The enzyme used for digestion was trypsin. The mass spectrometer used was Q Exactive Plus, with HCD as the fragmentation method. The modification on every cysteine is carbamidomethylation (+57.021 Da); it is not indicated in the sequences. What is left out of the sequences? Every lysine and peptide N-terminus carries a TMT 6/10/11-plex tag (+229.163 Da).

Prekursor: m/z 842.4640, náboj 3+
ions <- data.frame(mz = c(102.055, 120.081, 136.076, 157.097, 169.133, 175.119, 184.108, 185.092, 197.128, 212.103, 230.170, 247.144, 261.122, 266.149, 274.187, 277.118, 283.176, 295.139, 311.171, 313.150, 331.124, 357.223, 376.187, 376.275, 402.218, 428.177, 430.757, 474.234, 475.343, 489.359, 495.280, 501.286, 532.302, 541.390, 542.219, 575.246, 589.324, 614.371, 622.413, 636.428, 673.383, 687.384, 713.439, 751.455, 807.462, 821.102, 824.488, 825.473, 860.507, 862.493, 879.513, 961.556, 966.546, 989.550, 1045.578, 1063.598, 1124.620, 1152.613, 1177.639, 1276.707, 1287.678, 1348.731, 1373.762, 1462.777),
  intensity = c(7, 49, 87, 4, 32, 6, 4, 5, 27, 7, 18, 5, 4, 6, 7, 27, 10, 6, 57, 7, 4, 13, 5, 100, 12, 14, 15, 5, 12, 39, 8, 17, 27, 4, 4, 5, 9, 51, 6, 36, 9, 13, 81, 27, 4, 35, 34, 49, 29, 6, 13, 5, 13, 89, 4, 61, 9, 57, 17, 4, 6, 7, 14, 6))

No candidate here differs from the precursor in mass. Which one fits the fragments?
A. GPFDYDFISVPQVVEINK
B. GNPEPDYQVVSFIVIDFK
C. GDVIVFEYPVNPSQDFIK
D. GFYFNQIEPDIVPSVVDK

Selected: C, GDVIVFEYPVNPSQDFIK. A count of matched b and y ions gives 1 for A, 2 for B, 22 for C and 1 for D.

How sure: firm, 99%
Annotated peaks: 376.28: y1 | 989.55: b7 | 136.08: imm(Y) | 713.44: b5 | 1063.60: y7 | 311.17: internal PVN | 1152.61: b8 | 614.37: b4 | 120.08: imm(F) | 489.36: y2 | 636.43: y3 | 169.13: internal PV-CO | 860.51: b6 | 751.46: y4 | 277.12: internal FE | 197.13: internal PV | 532.30: y7 2+ | 230.17: intact tag | 501.29: b3 | 1177.64: y8 | 1373.76: y10 | 428.18: internal PSQD | 879.51: y5 | 687.38: y10 2+ | 966.55: y6 | 402.22: b2 | 589.32: y8 2+ | 1124.62: a8 | 102.06: imm(E) | 212.10: internal NP | 1348.73: b10 | 313.15: internal PSQ | 1462.78: b11 | 862.49: y5-NH3 | 295.14: internal PSQ-H2O | 185.09: internal PS | 474.23: internal YPVN | 961.56: a7 | 376.19: internal VFE | 247.14: internal VF | 575.25: internal PSQDF | 1276.71: y9 | 331.12: internal SQD | 1045.58: y7-H2O | 157.10: internal PS-CO | 184.11: internal NP-CO | 261.12: internal YP